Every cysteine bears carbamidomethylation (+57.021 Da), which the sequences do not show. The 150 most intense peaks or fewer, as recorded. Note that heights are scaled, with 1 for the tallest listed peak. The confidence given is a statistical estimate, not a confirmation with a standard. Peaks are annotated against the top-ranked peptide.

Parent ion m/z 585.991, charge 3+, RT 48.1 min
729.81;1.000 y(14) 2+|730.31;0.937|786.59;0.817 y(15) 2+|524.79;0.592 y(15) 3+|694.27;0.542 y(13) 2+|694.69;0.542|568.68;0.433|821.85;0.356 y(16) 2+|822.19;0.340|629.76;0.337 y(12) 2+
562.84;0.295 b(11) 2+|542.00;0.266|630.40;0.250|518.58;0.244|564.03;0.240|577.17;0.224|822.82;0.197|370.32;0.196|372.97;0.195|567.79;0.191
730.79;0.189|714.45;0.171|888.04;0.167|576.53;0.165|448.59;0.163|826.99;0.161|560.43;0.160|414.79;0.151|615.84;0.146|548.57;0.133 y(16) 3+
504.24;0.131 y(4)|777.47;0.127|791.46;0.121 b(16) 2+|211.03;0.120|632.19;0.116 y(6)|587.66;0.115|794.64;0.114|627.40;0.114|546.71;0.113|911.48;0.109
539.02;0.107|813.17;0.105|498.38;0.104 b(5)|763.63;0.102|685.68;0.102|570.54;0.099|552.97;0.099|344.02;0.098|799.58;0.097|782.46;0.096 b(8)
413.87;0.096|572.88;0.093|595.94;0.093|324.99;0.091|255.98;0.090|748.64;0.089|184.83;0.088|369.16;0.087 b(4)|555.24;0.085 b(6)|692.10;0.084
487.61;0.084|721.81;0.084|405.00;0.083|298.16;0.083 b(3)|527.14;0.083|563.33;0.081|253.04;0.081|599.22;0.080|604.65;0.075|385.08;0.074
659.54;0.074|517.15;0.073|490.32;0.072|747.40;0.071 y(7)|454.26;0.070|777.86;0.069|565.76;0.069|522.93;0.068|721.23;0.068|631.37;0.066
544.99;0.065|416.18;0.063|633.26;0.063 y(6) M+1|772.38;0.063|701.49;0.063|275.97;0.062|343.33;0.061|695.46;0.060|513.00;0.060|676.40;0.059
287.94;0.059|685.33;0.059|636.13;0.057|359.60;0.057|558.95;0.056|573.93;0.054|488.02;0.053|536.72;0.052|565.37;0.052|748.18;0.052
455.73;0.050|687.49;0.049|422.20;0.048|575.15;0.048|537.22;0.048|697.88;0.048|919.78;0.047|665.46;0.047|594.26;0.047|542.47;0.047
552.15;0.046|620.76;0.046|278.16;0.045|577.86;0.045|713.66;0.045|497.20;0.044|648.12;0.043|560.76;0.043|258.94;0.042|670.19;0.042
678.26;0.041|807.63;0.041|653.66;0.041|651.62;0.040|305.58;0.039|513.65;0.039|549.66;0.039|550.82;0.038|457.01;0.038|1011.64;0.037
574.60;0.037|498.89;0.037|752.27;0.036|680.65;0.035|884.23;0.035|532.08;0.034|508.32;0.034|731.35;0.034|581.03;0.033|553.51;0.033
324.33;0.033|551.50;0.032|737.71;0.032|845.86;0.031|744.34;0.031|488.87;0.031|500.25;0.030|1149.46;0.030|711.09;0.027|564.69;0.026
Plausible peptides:
1. IAIAEGQVKVDGAVETR, probability 99%
Modified residues: none
Matched intensity: 29%
Bonds covered: 11 of 16
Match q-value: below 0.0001
Observed mass: 1754.951 Da
Residues the ladder does not order: Q7-V8, K9-V10, G12-A13, V14-T16

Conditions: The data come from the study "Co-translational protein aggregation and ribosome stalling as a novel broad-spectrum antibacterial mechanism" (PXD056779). The biological material was derived from Escherichia coli. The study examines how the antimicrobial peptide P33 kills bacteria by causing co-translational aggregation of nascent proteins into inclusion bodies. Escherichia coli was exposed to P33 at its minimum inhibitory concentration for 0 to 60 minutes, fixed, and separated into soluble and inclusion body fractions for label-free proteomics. Sample conditions: material: cells. Proteolysis was carried out with trypsin. Spectrometer: LTQ Orbitrap Elite. Fragment masses are of low resolution, good to about 0.5 m/z.